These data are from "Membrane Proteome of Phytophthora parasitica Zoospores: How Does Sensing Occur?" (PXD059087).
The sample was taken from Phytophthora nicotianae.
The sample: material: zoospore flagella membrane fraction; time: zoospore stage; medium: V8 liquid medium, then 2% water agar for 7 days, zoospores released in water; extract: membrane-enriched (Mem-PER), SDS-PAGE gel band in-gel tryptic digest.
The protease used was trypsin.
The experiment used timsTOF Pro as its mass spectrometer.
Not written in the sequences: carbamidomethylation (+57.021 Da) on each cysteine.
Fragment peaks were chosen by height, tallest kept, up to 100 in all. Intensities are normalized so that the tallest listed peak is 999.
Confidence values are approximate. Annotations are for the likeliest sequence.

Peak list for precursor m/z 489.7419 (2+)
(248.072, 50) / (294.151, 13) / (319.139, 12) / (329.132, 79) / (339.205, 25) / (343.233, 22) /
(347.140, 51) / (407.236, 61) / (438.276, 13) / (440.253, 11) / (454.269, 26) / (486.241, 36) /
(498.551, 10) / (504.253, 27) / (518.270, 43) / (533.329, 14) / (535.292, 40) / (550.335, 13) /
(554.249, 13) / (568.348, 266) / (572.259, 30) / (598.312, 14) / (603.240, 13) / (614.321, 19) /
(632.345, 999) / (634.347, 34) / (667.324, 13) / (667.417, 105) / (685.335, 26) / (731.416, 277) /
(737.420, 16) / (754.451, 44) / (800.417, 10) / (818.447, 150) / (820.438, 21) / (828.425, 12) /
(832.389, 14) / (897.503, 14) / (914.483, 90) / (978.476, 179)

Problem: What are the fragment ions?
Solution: 632.345 [y5]; 731.416 [y6]; 568.348 [y5-CH4SO]; 978.476 [p]; 818.447 [y7]; 667.417 [y6-CH4SO]; 329.132 [b3-H2O]; 407.236 [y3]; 347.140 [b3]; 248.072 [b2]; 754.451 [y7-CH4SO]; 518.270 [y4-NH3]; 535.292 [y4]; 486.241 [int PQIM(+15.99)]; 572.259 [b5]; 685.335 [b6]; 339.205 [int PQI]; 343.233 [y3-CH4SO]; 832.389 [b7]; 667.324 [b6-H2O]; 554.249 [b5-H2O]; 438.276 [int VPQI]; 294.151 [y2]; 319.139 [a3]

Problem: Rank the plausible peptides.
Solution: CSVPQIM(+15.99)K
Estimated confidence: high, 99%